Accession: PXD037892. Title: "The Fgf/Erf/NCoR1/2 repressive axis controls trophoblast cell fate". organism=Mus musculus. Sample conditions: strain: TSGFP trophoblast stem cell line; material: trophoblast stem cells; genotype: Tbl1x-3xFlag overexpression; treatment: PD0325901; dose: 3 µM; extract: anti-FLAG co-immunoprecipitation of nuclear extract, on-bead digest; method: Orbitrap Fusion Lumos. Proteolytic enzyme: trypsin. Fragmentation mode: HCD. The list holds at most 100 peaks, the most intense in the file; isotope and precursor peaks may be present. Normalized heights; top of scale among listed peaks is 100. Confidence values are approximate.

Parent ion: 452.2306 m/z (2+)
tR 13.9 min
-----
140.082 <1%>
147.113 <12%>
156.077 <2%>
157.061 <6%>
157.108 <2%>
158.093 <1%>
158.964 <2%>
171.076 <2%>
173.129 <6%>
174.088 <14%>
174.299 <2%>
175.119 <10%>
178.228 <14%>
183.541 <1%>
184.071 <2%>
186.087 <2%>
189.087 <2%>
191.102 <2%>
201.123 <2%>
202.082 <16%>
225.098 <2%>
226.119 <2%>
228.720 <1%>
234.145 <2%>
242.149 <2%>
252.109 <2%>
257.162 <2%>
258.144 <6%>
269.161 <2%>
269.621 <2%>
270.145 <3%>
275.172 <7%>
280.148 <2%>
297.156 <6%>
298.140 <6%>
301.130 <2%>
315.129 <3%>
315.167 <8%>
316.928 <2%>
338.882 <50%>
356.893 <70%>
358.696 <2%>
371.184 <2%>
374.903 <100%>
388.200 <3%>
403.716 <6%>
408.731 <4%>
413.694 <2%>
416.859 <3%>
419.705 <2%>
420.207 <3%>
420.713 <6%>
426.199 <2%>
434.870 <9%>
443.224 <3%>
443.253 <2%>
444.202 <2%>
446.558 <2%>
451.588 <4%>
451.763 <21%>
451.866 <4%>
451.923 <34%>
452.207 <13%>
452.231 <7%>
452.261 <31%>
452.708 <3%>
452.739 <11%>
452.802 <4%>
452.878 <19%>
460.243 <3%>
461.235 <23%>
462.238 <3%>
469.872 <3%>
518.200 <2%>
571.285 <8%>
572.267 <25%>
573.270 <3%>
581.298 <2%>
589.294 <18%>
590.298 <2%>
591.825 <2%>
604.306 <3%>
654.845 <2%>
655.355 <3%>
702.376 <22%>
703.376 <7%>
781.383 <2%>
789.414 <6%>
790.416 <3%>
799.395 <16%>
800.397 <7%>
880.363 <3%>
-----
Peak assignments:
- y1, 147.113
- a2, 174.088
- b2-H2O, 184.071
- b2, 202.082
- y2-H2O, 257.162
- y2-NH3, 258.144
- y2, 275.172
- b3-H2O, 297.156
- b3-NH3, 298.140
- internal QGE, 315.129
- b3, 315.167
- b4-NH3, 426.199
- b4, 443.224
- y4-NH3, 444.202
- p++, 452.231
- y4, 461.235
- y4 isotope, 462.238
- y5-H2O, 571.285
- y5-NH3, 572.267
- y5-NH3 isotope, 573.270
- y5, 589.294
- y5 isotope, 590.298
- y6, 702.376
- y6 isotope, 703.376
- y7, 789.414
- y7 isotope, 790.416
Match: NSLQGEQK (almost certain)
Mods: none | Molecular formula: C36H62N12O15 | Calculated monoisotopic mass: 902.4458 Da | Explained intensity: 29% | Backbone bonds with an ion: 6 of 7 | Protein: Probable helicase senataxin (Setx, A2AKX3) | Location: 1089-1096 | Measured neutral mass: 902.447 Da